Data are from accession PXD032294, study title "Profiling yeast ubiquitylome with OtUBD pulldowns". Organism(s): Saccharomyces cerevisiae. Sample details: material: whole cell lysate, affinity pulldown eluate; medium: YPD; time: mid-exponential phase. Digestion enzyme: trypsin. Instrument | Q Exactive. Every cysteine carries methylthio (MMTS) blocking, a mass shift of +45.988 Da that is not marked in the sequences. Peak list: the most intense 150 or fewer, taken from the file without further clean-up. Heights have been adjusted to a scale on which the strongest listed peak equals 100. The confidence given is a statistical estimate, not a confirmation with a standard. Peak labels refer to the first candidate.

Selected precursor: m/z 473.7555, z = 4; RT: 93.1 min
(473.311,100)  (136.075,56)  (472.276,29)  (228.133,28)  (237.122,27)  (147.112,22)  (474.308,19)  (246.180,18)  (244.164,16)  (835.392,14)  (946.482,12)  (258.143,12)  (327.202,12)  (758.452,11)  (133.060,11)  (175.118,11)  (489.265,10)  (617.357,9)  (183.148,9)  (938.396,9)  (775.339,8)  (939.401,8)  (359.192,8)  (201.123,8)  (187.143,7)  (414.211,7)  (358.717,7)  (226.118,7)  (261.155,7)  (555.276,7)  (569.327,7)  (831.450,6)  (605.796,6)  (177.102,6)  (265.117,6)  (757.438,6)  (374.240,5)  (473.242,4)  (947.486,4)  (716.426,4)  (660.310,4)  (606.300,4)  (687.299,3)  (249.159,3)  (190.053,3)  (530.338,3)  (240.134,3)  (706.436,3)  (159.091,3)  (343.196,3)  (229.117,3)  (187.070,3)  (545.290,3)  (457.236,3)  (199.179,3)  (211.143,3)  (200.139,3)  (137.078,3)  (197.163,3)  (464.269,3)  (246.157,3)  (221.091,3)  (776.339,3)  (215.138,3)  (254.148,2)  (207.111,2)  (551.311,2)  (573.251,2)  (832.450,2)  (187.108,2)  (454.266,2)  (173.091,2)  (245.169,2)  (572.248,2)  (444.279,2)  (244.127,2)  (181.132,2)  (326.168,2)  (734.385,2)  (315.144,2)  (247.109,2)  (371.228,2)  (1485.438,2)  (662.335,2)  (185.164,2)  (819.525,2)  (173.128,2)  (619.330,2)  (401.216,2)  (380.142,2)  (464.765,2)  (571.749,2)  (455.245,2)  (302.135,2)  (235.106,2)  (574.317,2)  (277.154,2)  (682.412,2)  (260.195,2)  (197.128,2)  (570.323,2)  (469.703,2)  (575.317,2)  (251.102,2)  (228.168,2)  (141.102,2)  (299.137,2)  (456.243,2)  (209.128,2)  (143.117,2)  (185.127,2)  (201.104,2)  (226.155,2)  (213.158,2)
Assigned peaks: 136.075 = imm. Y, 137.078 = imm. Y iso1, 147.112 = y1, 183.148 = internal-LP-CO, 187.143 = internal-TL-CO, 197.128 = internal-TL-H2O, 200.139 = internal-LN-CO, 201.123 = internal-DL-CO, 211.143 = internal-LP, 215.138 = internal-TL, 228.133 = internal-LN, 228.168 = internal-VK, 229.117 = internal-DL, 237.122 = internal-TY-CO, 240.134 = b2-H2O, 244.127 = y2-NH3, 247.109 = internal-TY-H2O, 258.143 = b2, 261.155 = y2, 265.117 = internal-TY, 343.196 = internal-DVK, 358.717 = y6 2+, 359.192 = b3, 374.240 = y3, 380.142 = internal-TYD, 454.266 = b4-H2O, 455.245 = b4-NH3, 489.265 = y4, 551.311 = b5-H2O, 555.276 = y9 2+, 569.327 = b5, 605.796 = y10 2+, 606.300 = y10 2+ iso1, 617.357 = y5, 662.335 = y11 2+, 682.412 = b6, 716.426 = y6, 831.450 = y7, 832.450 = y7 iso1, 946.482 = y8, 947.486 = y8 iso1
First choice: KETLPLTYDDVKDLNK (99%)
Modifications: none
Calculated mass: 1890.9939 Da
Precursor error: -0.5 ppm
Bond coverage: 13 of 15
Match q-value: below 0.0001
Protein match: rRNA biogenesis protein RRP5 (RRP5, Q05022)
Species: Saccharomyces cerevisiae